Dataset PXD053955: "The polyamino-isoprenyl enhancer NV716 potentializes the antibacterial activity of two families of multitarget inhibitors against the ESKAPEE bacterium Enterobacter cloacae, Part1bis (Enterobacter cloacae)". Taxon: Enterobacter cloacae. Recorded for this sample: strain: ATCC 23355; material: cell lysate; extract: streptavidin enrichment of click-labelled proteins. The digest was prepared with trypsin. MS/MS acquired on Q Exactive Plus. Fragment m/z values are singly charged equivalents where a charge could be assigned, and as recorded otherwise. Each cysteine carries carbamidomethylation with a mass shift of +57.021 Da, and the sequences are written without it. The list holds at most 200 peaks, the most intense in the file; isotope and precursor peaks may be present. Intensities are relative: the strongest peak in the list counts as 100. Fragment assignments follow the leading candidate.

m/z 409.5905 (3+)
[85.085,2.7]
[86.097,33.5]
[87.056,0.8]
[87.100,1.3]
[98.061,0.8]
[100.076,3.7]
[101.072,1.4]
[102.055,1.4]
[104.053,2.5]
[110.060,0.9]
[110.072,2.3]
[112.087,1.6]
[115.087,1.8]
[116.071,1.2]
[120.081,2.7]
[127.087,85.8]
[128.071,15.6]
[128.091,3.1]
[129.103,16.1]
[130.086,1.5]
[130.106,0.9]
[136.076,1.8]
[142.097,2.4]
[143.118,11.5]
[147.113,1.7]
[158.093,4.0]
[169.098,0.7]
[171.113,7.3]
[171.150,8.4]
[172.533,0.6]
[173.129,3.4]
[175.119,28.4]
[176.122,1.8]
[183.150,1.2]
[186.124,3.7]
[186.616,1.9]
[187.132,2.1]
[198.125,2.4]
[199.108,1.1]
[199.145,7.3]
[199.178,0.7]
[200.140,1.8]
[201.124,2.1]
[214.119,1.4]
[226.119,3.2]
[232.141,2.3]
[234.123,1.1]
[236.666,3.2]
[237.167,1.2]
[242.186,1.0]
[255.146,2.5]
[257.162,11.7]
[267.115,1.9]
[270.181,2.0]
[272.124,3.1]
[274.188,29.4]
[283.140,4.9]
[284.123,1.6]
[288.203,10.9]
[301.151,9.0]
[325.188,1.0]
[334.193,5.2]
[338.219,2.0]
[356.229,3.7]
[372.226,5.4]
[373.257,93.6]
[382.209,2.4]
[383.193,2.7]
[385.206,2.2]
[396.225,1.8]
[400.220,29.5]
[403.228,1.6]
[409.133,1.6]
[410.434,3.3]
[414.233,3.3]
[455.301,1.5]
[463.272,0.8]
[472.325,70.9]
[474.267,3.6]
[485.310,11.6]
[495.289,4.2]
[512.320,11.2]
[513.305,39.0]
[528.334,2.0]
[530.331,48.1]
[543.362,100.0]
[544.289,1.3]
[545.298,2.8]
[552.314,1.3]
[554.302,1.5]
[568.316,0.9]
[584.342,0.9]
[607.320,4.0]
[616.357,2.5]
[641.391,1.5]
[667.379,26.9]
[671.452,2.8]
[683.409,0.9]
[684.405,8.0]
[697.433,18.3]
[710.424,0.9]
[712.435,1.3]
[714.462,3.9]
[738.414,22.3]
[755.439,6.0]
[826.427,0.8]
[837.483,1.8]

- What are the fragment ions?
  y1+ +R 175.119; y2+ +V 274.188; y3+ +V 373.257; y3++ 187.132; y4+ +V 472.325; y4++ 236.666; y5+ +A 543.362; y6+ +K(+43.01) 714.462; b2+ +KG 186.124; b3+ +D 301.151; b4+ +V 400.220; b5+ +L 513.305; b6+ +K(+43.01) 684.405; b7+ +A 755.439; y1-NH3+ 158.093; y2-NH3+ 257.162; y3-NH3+ 356.229; y4-NH3+ 455.301; y6-NH3+ 697.433; y9-H2O++ 512.320; b2-NH3+ 169.098; b3-H2O+ 283.140; b3-NH3+ 284.123; b4-H2O+ 382.209; b4-NH3+ 383.193; b5-H2O+ 495.289; b6-NH3+ 667.379; b6-NH3++ 334.193; b7-NH3+ 738.414; b8-NH3+ 837.483; a4+ 372.226; a5+ 485.310; int AV-CO 143.118; int AV 171.113; int VV-CO 171.150; int VV 199.145; int AVV 270.181; int GDV 272.124; int GDVL 385.206; immonium L/I 86.097; immonium R-NH3 112.087; immonium L/I isotope 87.100; y1+ isotope 176.122; y4++ isotope 237.167

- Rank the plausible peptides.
  KGDVLK(+43.01)AVVVR
Match confidence: 90%
Other candidates: none in contention

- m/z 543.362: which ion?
  The signal at m/z 543.362 is annotated y5+: the last 5 residues (AVVVR), charge 1+.

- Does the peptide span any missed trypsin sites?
  n = 1; after K1.